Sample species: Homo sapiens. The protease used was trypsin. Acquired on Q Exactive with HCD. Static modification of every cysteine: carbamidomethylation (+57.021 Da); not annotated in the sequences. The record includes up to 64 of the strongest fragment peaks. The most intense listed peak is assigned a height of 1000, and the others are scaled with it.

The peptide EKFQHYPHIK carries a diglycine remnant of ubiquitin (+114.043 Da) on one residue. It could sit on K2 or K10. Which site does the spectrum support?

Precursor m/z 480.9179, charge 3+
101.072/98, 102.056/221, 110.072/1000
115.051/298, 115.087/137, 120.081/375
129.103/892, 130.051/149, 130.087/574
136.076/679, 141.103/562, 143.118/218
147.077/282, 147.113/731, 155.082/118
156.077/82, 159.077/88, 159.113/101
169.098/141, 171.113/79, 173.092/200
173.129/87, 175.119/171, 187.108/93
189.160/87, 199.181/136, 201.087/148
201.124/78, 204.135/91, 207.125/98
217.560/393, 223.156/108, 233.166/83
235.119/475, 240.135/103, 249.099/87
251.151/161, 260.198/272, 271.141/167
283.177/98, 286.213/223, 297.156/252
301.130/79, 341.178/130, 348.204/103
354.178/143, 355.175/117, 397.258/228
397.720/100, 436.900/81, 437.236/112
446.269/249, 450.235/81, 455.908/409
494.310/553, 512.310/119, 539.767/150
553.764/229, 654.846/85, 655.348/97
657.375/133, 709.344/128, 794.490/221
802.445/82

The site that agrees with y1 at 147.113, y2 at 260.198 and y4 at 494.310 is K2 and not K10. The modification resides on K2; written in full, EK[+114.0429]FQHYPHIK.

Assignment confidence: 0.99
What each peak is: 110.072 [immonium H], 129.103 [y1-H2O], 147.113 [y1], 136.076 [immonium Y], 130.087 [y1-NH3], 494.310 [y4], 120.081 [immonium F], 260.198 [y2], 397.258 [y3], 102.056 [a1], 354.178 [b2-H2O], 657.375 [y5], 348.204 [int. PHI], 397.720 [y6 2+], 101.072 [immonium Q]